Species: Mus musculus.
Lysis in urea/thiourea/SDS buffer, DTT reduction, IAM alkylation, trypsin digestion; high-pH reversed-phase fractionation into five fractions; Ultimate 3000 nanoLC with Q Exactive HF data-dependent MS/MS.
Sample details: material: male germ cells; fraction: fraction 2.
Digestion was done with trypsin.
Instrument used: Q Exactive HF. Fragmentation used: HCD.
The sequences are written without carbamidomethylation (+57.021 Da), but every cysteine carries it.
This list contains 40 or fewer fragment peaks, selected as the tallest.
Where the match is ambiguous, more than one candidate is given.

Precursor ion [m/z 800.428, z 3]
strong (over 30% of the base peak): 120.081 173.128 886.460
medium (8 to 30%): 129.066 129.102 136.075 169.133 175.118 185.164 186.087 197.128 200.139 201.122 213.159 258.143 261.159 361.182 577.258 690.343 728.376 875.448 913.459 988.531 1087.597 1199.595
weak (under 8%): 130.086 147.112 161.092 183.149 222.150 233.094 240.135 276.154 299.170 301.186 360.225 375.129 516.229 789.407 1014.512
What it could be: {"EKEELVFLVLGQQPVISEADR": "99%"}
Theoretical neutral mass: 2398.2744 Da
Matched intensity: 78%
Bond coverage: 14 of 20
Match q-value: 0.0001
Protein: E3 ubiquitin-protein ligase rififylin (Rffl, Q6ZQM0)
Residues: 139-159
Organism: Mus musculus
Ions assigned: {"y1": 175.118, "y3": 361.182, "y5": 577.258, "y6": 690.343, "y7": 789.407, "y8": 886.460, "y9": 1014.512, "y11": 1199.595, "b2": 258.143, "b4": 516.229, "b6": 728.376, "b7": 875.448, "b8": 988.531, "b9": 1087.597, "b2-H2O": 240.135, "int(PV-CO)": 169.133, "int(IS-CO)": 173.128, "int(LV-CO)": 185.164, "int(GQ)": 186.087, "int(PV)": 197.128, "int(IS)": 201.122, "int(LV)": 213.159, "int(FL)": 261.159, "int(LGQ)": 299.170, "int(LVF)": 360.225, "imm F": 120.081}